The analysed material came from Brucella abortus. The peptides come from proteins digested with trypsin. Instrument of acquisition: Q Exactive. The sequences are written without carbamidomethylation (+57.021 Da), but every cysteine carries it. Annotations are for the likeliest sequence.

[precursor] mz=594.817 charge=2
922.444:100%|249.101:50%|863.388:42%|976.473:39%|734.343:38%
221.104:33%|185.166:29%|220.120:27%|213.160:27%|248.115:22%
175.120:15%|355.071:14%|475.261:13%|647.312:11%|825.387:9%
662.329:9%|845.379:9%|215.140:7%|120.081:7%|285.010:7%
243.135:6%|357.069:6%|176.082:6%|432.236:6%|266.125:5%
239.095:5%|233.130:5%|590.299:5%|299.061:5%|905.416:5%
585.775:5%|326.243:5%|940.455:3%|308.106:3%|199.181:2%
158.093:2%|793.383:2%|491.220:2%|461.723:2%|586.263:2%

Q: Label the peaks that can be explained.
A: y9 (863.388); y10 (976.473); y8 (734.343); a2 (185.166); b2 (213.160); y1 (175.120); y5 (475.261); y7 (647.312); y9-H2O (845.379); b3 (326.243); y1-NH3 (158.093)

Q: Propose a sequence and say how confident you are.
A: {"VLIESGDATGAR": "secure"}
Probable co-eluting peptide: QHPYTEWAR, charge 2, m/z 594.28; its peaks: b2 (266.125); y3 (432.236); y5 (662.329); y6 (825.387); y7 (922.444)